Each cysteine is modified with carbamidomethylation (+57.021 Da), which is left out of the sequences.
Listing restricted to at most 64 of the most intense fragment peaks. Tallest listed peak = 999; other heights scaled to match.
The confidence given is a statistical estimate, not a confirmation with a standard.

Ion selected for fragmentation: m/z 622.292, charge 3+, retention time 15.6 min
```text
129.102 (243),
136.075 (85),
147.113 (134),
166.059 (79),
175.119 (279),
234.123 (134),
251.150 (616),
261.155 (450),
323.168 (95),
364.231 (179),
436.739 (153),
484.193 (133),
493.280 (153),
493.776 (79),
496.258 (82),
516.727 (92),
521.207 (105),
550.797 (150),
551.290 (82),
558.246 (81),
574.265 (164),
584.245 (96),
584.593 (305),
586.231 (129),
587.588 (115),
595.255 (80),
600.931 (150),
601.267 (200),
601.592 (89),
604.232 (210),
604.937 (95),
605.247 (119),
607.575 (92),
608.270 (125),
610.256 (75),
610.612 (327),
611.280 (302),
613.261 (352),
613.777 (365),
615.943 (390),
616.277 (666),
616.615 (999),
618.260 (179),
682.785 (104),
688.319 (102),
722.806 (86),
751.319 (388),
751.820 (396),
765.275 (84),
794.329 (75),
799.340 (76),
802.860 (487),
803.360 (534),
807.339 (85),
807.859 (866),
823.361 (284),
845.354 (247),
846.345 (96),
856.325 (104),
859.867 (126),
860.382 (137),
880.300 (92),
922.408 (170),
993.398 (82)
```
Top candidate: LHLHENKLDCDNDNK
Estimated probability: 99%
Modifications: only the fixed ones
Theoretical neutral mass: 1863.8534 Da
Share of listed intensity explained: 56%
Precursor neutral mass: 1863.854 Da
Residues the ladder does not order: N6-K7, N12-D13
Annotation: [(147.113, "y1"), (261.155, "y2"), (605.247, "y5"), (765.275, "y6"), (880.300, "y7"), (993.398, "y8"), (618.260, "y10^2"), (682.785, "y11^2"), (751.319, "y12^2"), (807.859, "y13^2"), (584.593, "y14^3"), (251.150, "b2"), (364.231, "b3"), (436.739, "b7^2"), (493.280, "b8^2"), (550.797, "b9^2"), (688.319, "b11^2"), (802.860, "b13^2"), (859.867, "b14^2"), (129.102, "y1-H2O"), (799.340, "y13-NH3^2"), (616.277, "prec-H2O^3"), (616.615, "prec-NH3^3"), (751.820, "y12^2 isotope"), (803.360, "b13^2 isotope")]

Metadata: The sample: run type: standard. Fragmentation mode: HCD. Source: synthetic peptides.